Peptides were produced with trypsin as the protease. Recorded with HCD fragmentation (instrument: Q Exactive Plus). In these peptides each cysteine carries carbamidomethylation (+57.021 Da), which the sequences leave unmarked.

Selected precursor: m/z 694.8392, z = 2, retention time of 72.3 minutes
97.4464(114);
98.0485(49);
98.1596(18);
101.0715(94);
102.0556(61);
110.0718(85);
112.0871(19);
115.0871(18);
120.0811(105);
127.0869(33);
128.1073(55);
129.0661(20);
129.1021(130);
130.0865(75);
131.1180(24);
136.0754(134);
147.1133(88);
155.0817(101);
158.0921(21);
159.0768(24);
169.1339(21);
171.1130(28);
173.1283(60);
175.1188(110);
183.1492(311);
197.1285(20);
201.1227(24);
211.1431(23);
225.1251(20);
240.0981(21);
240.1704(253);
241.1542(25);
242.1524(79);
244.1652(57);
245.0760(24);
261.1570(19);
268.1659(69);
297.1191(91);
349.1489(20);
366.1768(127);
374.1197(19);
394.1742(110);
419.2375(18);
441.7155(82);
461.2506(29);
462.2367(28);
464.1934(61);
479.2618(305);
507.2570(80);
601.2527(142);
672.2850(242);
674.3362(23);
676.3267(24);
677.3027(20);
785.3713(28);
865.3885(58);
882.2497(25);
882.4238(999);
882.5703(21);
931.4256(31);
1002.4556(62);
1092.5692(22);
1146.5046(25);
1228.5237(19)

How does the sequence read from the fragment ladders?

The neutral mass calculated from the precursor m/z 694.8392 and charge 2+ is 1387.664 Da.

Reading from the C-terminal end, the y series starts at water plus a proton (19.018):
y1 175.1188: +156.1010 = R
y3 464.1934: +289.0746 = a mass that would fit C(+57.02) + E
y4 601.2527: +137.0593 = H
y5 672.2850: +71.0323 = A
y6 785.3713: +113.0863 = L/I
y7 882.4238: +97.0525 = P
y9 1092.5692: +210.1454 = a mass that would fit L/I + P
Delta mass, final y ion to intact peptide (MH+): 296.10 = a gap of unknown composition

Start at 1.007 (a proton) and follow the b series from the N-terminus:
b ion 240.0981: +239.0908 = a gap of unknown composition
b ion 297.1191: +57.0210 = G
b ion 394.1742: +97.0551 = P
b ion 507.2570: +113.0828 = L/I

Sequence with mass gaps: <239.0908>GPLPLAH<289.0746>R. I and L are not distinguished.

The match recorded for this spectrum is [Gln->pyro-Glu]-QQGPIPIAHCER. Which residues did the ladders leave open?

The gap of 239.0908 is [Gln->pyro-Glu]-QQ, calculated 239.091.
The gap of 289.0746 is C[Carbamidomethyl]E, calculated 289.073.
The peptide's calculated mass is 1387.667 Da.

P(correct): 99%
Labelled peaks:
- y7, 882.42
- internal-PI-CO, 183.15
- a5, 479.26
- y5, 672.29
- y4, 601.25
- a4, 366.18
- b4, 394.17
- y1, 175.12
- internal-GP, 155.08
- Imm-Q, 101.07
- b3, 297.12
- Imm-H, 110.07
- y7++, 441.72
- b5, 507.26
- internal-GPI, 268.17
- Imm-E, 102.06
- y3, 464.19
- internal-GP-CO, 127.09
- y6, 785.37
- internal-PI, 211.14
- y9, 1092.57
- y1-NH3, 158.09
- b2, 240.10
- Imm-R-NH3, 112.09
- internal-PIAH, 419.24